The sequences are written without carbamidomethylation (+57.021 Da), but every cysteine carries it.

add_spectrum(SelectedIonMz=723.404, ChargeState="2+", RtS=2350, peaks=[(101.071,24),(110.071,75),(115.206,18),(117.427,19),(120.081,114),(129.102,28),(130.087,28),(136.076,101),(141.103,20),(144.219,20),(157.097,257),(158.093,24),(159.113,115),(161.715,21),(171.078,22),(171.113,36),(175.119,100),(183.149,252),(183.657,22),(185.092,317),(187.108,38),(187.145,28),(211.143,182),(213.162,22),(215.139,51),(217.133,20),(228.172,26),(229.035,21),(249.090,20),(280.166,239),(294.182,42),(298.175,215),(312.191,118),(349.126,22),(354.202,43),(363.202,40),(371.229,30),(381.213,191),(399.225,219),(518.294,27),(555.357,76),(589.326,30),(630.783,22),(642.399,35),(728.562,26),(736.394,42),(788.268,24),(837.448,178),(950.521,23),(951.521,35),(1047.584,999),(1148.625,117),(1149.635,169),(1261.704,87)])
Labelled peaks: imm F = 120.081 | a2 = 157.097 | y1-NH3 = 158.093 | y1 = 175.119 | PL-CO internal = 183.149 | b2 = 185.092 | LT-CO internal = 187.145 | PL internal = 211.143 | LT internal = 215.139 | b3-H2O = 280.166 | PLT-H2O internal = 294.182 | b3 = 298.175 | PLT internal = 312.191 | a4 = 371.229 | b4-H2O = 381.213 | b4 = 399.225 | y4 = 518.294 | y5 = 589.326 | y6 = 736.394 | y7 = 837.448 | y8 = 950.521 | y9 = 1047.584 | y10 = 1148.625 | y11 = 1261.704
Proposed sequence: SPLTPITFALTER, secure
Modified residues: none; Intensity explained: 77%; Bond coverage: 9 of 12; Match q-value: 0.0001; Precursor neutral mass: 1444.793 Da

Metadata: Recorded for this sample: organism: Helicobacter pylori. Proteins were digested with trypsin.